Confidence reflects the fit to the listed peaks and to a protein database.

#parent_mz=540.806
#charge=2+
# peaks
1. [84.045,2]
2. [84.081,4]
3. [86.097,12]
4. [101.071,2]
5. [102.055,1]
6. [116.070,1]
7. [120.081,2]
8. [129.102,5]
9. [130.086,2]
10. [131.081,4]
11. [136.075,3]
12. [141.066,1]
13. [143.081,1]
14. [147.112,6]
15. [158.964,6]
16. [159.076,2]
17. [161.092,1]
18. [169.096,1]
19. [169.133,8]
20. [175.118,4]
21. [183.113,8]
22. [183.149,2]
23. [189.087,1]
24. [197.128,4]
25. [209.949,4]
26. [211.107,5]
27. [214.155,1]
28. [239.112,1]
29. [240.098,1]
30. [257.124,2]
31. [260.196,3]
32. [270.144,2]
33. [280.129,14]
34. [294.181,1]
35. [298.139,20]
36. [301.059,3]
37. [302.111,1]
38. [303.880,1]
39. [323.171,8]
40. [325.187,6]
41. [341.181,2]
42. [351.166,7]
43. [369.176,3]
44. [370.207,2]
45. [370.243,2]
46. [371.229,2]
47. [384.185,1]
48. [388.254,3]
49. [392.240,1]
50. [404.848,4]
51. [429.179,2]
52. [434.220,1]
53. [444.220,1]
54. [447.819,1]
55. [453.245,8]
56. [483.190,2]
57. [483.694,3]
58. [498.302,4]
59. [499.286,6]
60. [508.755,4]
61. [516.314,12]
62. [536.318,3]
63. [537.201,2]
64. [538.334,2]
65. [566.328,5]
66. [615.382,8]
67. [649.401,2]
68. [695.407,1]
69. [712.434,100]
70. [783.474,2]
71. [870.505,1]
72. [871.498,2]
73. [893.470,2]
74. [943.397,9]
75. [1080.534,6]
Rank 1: [-17.0265]-QVSAPVQQLK - very strong
Modified residues: cyclisation to pyroglutamate on the N-terminus
Theoretical neutral mass: 1079.5975 Da
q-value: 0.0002
Organism: Nitrososphaera viennensis
Fragment matches: 84.045 a1 | 84.081 Imm-K-17 | 86.097 Imm-L/I | 101.071 Imm-Q | 129.102 y1-18 | 130.086 y1-17 | 131.081 internal SA-28 | 141.066 internal SA-18 | 147.112 y1 | 159.076 internal SA | 169.096 internal AP | 169.133 internal PV-28 | 183.113 a2 | 197.128 internal PV | 211.107 b2 | 257.124 internal QQ | 260.196 y2 | 270.144 a3 | 280.129 b3-18 | 298.139 b3 | 325.187 internal PVQ | 341.181 a4 | 351.166 b4-18 | 369.176 b4 | 370.207 internal QQL | 370.243 y3-18 | 371.229 y3-17 | 388.254 y3 | 392.240 y7(2+) | 453.245 internal PVQQ | 498.302 y4-18 | 499.286 y4-17 | 516.314 y4 | 566.328 internal PVQQL | 615.382 y5 | 695.407 y6-17 | 712.434 y6 | 783.474 y7 | 870.505 y8

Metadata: Source organism: Nitrososphaera viennensis EN76. Conditions of this sample: strain: EN76; material: membrane fraction; medium: freshwater medium with ammonium chloride and pyruvate; setting: continuous bioreactor culture; extract: n-dodecyl-beta-D-maltoside solubilised membrane proteins, gel bands. Digestion was done with trypsin. The measurements were made on Q Exactive HF. The peak lists were processed by MaxQuant, which moves fragments of known charge to their 1+ m/z.